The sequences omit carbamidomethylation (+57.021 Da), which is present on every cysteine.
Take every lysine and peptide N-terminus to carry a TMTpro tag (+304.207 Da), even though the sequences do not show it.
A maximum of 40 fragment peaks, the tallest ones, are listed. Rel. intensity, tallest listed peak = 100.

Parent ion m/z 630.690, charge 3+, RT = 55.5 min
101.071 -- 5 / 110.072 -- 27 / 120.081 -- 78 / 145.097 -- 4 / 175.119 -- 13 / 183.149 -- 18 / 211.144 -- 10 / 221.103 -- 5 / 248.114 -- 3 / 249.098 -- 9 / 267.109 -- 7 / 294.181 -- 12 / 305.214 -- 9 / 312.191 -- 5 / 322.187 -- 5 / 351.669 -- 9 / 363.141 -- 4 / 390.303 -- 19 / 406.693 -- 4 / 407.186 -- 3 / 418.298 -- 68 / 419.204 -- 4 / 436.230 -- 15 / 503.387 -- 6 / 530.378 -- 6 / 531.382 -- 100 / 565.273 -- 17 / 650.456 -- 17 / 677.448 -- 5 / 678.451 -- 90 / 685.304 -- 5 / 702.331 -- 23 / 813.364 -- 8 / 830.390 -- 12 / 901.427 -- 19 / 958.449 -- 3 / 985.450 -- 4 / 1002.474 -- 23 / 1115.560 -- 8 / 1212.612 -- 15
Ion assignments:
101.071: imm(Q)
110.072: imm(H)
120.081: imm(F)
175.119: y1
183.149: PL-28 internal
211.144: PL internal
249.098: HE-18 internal
267.109: HE internal
294.181: PLT-18 internal
305.214: cleaved tag
312.191: PLT internal
322.187: y2
351.669: y5^2
390.303: a1
406.693: y6-18^2
407.186: y6-17^2
418.298: b1
419.204: y3-17
436.230: y3
503.387: a2
531.382: b2
565.273: y4
650.456: a3
678.451: b3
685.304: y5-17
702.331: y5
813.364: y6-17
830.390: y6
901.427: y7
985.450: y8-17
1002.474: y8
1115.560: y9
1212.612: y10
Possible peptides:
- LLFPLTAQHENFR, 99%
Elemental formula: C82[13C]7H137N21[15N]2O22 | Monoisotopic mass: 1889.0484 Da | Matched intensity: 96% | Species: Homo sapiens | Cleavage: one end was not made by the enzyme | Order taken from the database: none

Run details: The specimen is from Homo sapiens. Protein cleavage by trypsin. The measurements used Q Exactive as the mass spectrometer and HCD for fragmentation.